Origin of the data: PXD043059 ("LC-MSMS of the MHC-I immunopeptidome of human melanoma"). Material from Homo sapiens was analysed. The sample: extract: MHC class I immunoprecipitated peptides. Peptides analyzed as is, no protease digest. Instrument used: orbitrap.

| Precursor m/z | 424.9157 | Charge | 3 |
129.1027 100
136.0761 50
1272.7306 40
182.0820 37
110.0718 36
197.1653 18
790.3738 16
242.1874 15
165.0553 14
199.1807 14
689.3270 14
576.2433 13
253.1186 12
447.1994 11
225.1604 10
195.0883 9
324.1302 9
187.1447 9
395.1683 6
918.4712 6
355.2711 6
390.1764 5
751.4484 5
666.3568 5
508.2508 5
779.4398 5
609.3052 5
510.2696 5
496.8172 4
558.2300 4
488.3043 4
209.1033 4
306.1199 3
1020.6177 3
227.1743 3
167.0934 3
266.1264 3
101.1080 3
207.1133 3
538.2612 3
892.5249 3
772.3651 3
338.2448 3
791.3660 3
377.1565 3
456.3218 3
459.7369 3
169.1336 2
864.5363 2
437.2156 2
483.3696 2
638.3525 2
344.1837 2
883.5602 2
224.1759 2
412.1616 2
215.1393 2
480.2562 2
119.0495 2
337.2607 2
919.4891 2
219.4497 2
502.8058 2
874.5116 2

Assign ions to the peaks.
mz,ion
182.0820,y1
253.1186,y2
390.1764,y3
447.1994,y4
576.2433,y5
689.3270,y6
790.3738,y7
918.4712,y8
459.7369,y8^2+
242.1874,b2
355.2711,b3
483.3696,b4
883.5602,b8
1020.6177,b9
558.2300,y5-18
772.3651,y7-18
224.1759,b2-18
225.1604,b2-17
337.2607,b3-18
338.2448,b3-17
169.1336,b3-18^2+
101.1080,a1
1272.7306,parent
167.0934,int(GH-28)
187.1447,int(TL-28)
195.0883,int(GH)
199.1807,int(LL-28)
209.1033,int(HA)
215.1393,int(TL)
227.1743,int(LL)
266.1264,int(GHA)
306.1199,int(EGH-18)
324.1302,int(EGH)
344.1837,int(TLE)
395.1683,int(EGHA)
437.2156,int(LEGH)
456.3218,int(LLKT)
110.0718,immonium H
136.0761,immonium Y

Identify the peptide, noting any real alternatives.
KLLKTLEGHAY - 99%

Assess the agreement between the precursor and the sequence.
The calculated m/z equals 424.9152; accordingly, the error equals +1.2 ppm.

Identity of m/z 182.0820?
The signal at m/z 182.0820 corresponds to y1, namely the last residue (Y), charge 1+.

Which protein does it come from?
WD repeat-containing protein 26 (WDR26, Q9H7D7), residues 392 to 402.

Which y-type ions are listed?
y1, y2, y3, y4, y5, y6, y7 and y8.